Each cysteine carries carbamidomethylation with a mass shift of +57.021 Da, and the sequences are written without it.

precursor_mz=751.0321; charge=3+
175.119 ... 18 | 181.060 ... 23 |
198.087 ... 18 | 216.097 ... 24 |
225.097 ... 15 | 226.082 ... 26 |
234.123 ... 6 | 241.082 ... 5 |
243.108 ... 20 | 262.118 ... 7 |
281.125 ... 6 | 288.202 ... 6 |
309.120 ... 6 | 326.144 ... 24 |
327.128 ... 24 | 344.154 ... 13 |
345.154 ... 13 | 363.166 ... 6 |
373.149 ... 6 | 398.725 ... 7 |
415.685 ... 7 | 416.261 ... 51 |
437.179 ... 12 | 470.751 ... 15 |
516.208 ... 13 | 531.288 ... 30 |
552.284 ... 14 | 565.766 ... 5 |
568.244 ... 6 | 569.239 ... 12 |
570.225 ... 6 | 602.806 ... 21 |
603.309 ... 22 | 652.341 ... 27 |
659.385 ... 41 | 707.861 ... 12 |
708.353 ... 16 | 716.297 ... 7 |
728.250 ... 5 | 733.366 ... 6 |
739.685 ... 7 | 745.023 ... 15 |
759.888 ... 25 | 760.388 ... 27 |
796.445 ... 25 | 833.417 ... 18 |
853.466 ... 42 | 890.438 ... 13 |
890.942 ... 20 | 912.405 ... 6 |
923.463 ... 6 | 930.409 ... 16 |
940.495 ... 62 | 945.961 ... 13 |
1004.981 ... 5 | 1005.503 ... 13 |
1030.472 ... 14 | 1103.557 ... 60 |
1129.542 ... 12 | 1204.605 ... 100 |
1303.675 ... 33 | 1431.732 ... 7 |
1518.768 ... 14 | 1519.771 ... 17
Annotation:
175.119  y(1) +R
288.202  y(2) +L
416.261  y(3) +Q
531.288  y(4) +D
659.385  y(5) +K
796.445  y(6) +H
398.725  y(6)^2
853.466  y(7) +G
940.495  y(8) +S
470.751  y(8)^2
1103.557  y(9) +Y
552.284  y(9)^2
1204.605  y(10) +T
602.806  y(10)^2
1303.675  y(11) +V
652.341  y(11)^2
1431.732  y(12) +Q
1518.768  y(13) +S
759.888  y(13)^2
833.417  y(14)^2 +F
890.438  y(15)^2 +N
243.108  b(2) +QN
344.154  b(3) +T
923.463  y(8)-NH3
707.861  y(12)-NH3^2
945.961  y(16)-NH3^2
225.097  b(2)-H2O
226.082  b(2)-NH3
326.144  b(3)-H2O
327.128  b(3)-NH3
568.244  b(5)-H2O
716.297  b(6)-NH3
930.409  b(8)-H2O
745.023  precursor-H2O^3
198.087  int(NT-H2O)
216.097  int(NT)
234.123  int(NF-CO)
262.118  int(NF)
345.154  int(FSQ-H2O)
363.166  int(FSQ)
603.309  y(10)^2 isotope
760.388  y(13)^2 isotope
890.942  y(15)^2 isotope
1519.771  y(13) isotope
Candidates:
- QNTQNFSQVTYSGHKDQLR, 0.99
Modifications: none; Theoretical neutral mass: 2250.0778 Da; Explained intensity: 84%; Protein: LIM and SH3 domain protein Lasp,LIM zinc-binding domain-containing Nebulette,LIM and SH3 domain protein 1 (MEDL_34503, A0A8S3SQT2); Protein's organism: Mytilus edulis

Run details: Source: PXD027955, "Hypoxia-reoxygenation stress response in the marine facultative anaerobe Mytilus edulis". The sample under study is from Mytilus edulis. Conditions of this sample: material: digestive gland mitochondria; extract: phosphoprotein enrichment; treatment: hypoxia-reoxygenation (10 min anoxia, 15 min reoxygenation). Cleaved with trypsin. Spectra were acquired on Q Exactive.